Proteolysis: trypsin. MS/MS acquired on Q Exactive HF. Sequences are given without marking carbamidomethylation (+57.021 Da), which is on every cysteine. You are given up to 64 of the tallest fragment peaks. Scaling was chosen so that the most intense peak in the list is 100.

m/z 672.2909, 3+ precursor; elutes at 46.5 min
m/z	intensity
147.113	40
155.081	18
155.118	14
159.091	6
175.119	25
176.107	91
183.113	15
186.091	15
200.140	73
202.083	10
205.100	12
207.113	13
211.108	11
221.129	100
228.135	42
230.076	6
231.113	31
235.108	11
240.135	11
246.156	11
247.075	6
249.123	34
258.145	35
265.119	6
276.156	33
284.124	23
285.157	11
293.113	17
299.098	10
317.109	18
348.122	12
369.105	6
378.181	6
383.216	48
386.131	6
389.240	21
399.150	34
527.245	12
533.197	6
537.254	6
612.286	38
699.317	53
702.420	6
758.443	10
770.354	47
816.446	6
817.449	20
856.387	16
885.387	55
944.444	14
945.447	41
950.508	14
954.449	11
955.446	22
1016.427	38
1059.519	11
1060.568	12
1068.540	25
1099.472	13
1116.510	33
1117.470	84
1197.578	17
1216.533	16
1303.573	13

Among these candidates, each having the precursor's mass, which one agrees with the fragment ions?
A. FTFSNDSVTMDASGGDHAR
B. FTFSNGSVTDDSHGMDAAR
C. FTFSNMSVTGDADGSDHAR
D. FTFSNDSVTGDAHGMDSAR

A, which is FTFSNDSVTMDASGGDHAR.

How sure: 99%
Labelled peaks:
ion	m/z
y1	175.119
y2	246.156
y3	383.216
y6	612.286
y7	699.317
y8	770.354
y9	885.387
y10	1016.427
y11	1117.470
y12	1216.533
y13	1303.573
b2	249.123
y5-18	537.254
y11-18	1099.472
b2-18	231.113
b3-18	378.181
a2	221.129
int. SN	202.083
int. FS-28	207.113
int. ND	230.076
int. FS	235.108
int. MD	247.075
int. SND-18	299.098
int. SND	317.109
int. TMD	348.122